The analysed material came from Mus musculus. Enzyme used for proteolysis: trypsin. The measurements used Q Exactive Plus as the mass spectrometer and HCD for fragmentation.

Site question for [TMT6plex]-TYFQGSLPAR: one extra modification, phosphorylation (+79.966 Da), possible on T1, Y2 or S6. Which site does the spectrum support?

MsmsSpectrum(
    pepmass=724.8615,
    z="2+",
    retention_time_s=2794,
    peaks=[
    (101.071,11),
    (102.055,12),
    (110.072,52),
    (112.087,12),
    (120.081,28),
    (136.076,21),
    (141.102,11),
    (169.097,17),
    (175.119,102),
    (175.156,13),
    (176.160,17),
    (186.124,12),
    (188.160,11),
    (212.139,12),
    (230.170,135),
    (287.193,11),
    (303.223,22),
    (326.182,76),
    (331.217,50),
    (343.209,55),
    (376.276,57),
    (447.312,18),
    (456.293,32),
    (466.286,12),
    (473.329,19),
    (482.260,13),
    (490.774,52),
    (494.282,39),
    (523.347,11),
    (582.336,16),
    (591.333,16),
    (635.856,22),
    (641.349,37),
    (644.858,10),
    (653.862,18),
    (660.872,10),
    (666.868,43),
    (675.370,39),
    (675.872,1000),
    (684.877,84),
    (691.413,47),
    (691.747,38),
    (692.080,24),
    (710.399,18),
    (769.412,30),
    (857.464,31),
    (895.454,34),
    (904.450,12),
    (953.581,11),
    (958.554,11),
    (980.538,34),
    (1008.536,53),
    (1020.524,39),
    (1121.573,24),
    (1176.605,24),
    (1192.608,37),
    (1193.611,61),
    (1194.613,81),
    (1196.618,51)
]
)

Placement on S6 fits b2 at 494.282, b3 at 641.349 and b4 at 769.412; placement on Y2 does not. The fragment evidence, b1 at 331.217, b2 at 494.282 and b3 at 641.349, agrees with S6 but not with T1. Modified at S6: [TMT6plex]-TYFQGS[Phospho]LPAR.

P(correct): 99%
Peak identities: y1 +R = 175.12; y3 +PA = 343.21; y4 +L = 456.29; b1 +[TMT6plex]-T = 331.22; b2 +Y = 494.28; b3 +F = 641.35; b4 +Q = 769.41; y3-NH3 = 326.18; y6-H3PO4 = 582.34; y7-H3PO4 = 710.40; y8-H3PO4 = 857.46; y9-H3PO4 = 1020.52; b6-H3PO4 = 895.45; b7-H3PO4 = 1008.54; a1 = 303.22; a2 = 466.29; prec-H3PO4++ = 675.87; int(PA-CO) = 141.10; int(PA) = 169.10; Q immonium = 101.07; R-NH3 immonium = 112.09; F immonium = 120.08; Y immonium = 136.08; tag ion = 230.17